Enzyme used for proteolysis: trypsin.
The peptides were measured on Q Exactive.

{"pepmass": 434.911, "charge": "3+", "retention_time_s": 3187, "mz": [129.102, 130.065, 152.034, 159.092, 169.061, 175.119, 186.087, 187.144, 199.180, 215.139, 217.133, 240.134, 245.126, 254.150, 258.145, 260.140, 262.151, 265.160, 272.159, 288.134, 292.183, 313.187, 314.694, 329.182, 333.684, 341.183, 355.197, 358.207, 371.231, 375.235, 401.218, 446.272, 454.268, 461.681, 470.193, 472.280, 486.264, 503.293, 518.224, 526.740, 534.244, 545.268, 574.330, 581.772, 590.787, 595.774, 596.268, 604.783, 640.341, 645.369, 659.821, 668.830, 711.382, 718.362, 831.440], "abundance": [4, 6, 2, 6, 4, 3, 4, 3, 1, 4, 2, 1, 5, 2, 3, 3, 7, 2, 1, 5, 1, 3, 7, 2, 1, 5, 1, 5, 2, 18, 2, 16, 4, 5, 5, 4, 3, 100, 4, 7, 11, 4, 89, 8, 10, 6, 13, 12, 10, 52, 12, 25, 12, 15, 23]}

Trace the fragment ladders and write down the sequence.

The precursor ion at m/z 434.911 carries charge 3+, so its neutral mass is 1301.711 Da.

Reading the y ions from the C-terminus, with water plus a proton (19.018) as the start:
y1 175.119: +156.101 = R
y2 262.151: +87.032 = S
y3 375.235: +113.084 = L/I
y4 446.272: +71.037 = A
y5 503.293: +57.021 = G
y6 574.330: +71.037 = A
y7 645.369: +71.039 = A
y8 831.440: +186.071 = W
Gap from the last y ion to MH+: 471.28 = an unassigned stretch

The b series goes from the N-terminus, and its starting value is a proton (1.007):
b2 215.139: +214.132 = perhaps L/I + T (order unknown)
b3 272.159: +57.020 = G
b4 371.231: +99.072 = V
b5 472.280: +101.049 = T

Combined: [214.132 Da]GVTWAAGALSR. These steps give only the mass of each gap. I and L are not distinguished.

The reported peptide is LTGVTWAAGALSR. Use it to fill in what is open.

214.132 = LT (calculated 214.132)
The whole peptide comes to 1301.709 Da, against 1301.711 measured.

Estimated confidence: 99%
Peak labels: immonium W at 159.09; y1 at 175.12; a2 at 187.14; b2 at 215.14; TGV-H2O internal at 240.13; y2-NH3 at 245.13; b3-H2O at 254.15; TGV internal at 258.15; TW-CO internal at 260.14; y2 at 262.15; b3 at 272.16; TW internal at 288.13; AGAL internal at 313.19; GALS internal at 329.18; y3-NH3 at 358.21; b4 at 371.23; y3 at 375.24; y4 at 446.27; b5-H2O at 454.27; b5 at 472.28; y5-NH3 at 486.26; y5 at 503.29; y6 at 574.33; b6-H2O at 640.34; y7 at 645.37; b7-H2O at 711.38; y8 at 831.44